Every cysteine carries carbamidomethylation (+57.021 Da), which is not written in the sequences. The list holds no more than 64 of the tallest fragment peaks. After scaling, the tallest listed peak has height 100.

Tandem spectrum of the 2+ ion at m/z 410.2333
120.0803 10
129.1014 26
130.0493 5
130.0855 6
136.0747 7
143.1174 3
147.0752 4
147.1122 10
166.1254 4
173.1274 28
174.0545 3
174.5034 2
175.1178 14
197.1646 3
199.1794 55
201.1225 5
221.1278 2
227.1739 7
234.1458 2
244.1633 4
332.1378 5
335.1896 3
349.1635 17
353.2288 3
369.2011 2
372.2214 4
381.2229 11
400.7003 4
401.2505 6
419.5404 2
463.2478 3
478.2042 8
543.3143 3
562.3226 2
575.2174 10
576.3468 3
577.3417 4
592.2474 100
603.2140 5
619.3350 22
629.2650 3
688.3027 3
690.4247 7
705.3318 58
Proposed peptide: SLGVQTSK
Match probability: 0.99
Next best: none in contention
Molecular formula: C34H62N10O13; Calculated mass: 818.4498 Da; Precursor mass error: +2.8 ppm; Protein: Arf-GAP with ANK repeat and PH domain-containing protein cnt-1 (cnt-1, Q9XXH8); Species: Caenorhabditis elegans; Residues whose order the peaks leave open: S1-L2
Ion assignments: 147.1122 y1; 234.1458 y2; 335.1896 y3; 463.2478 y4; 562.3226 y5; 619.3350 y6; 201.1225 b2; 129.1014 y1-18; 130.0855 y1-17; 173.1274 a2

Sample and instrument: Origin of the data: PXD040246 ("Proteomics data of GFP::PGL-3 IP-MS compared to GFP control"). Sample source (organism): Caenorhabditis elegans. Immunoprecipitation-mass spectrometry was used to identify protein components of PGL granules in heat-stressed Caenorhabditis elegans embryos. GFP::PGL-3 was pulled down with GFP-Trap beads from extracts of embryos grown at 26 °C and compared with a GFP-only control pull-down. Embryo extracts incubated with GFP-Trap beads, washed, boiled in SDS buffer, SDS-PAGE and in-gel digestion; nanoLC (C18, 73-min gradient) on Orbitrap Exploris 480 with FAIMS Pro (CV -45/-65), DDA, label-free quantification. Sample details: material: embryos; treatment: heat stress (26 °C); extract: GFP-Trap immunoprecipitation. The proteins underwent trypsin digestion. Fragmentation was carried out by HCD, with Orbitrap Exploris 480 as the instrument.